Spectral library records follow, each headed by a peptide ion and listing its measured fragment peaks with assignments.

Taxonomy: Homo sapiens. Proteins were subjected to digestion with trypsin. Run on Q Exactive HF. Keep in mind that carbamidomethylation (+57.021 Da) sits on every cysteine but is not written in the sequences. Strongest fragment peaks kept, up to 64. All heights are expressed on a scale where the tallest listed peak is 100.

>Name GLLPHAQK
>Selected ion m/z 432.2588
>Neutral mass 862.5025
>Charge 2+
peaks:
[102.06,4]
[103.07,4]
[110.07,18] = imm(H)
[119.37,4]
[120.08,17]
[129.10,51] = y1-18
[130.09,21] = y1-17
[138.07,4]
[143.12,91] = a2
[147.11,22] = y1
[166.06,4]
[171.11,47] = b2
[173.68,3]
[175.12,25]
[182.11,4]
[200.10,4] = int AQ
[209.10,7] = int HA
[209.19,4]
[216.14,3]
[235.12,63] = int PH
[239.17,5]
[240.14,4]
[242.14,6] = y4^2
[248.16,4]
[258.14,5] = y2-17
[290.66,29] = y5^2
[306.16,14] = int PHA
[319.15,6]
[346.21,45] = y3
[366.36,3]
[434.21,15] = int PHAQ
[475.24,4]
[483.27,31] = y4
[562.30,8]
[563.30,9]
[580.32,100] = y5
[621.12,4]
[647.36,4]
[693.41,8] = y6
//
Confidence: 0.99

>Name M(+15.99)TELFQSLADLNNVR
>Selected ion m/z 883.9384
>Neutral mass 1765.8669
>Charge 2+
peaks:
[101.07,13] = imm(Q)
[172.07,30]
[175.12,18] = y1
[187.11,26]
[215.10,19]
[249.09,100] = b2
[285.16,36]
[305.97,65]
[378.13,59] = b3
[491.22,21] = b4
[615.36,56] = y5
[790.76,16]
[801.42,79] = y7
[914.51,23] = y8
[1001.53,91] = y9
[1021.50,22]
[1123.54,19]
[1129.59,84] = y10
[1276.66,59] = y11
//
Confidence: 0.99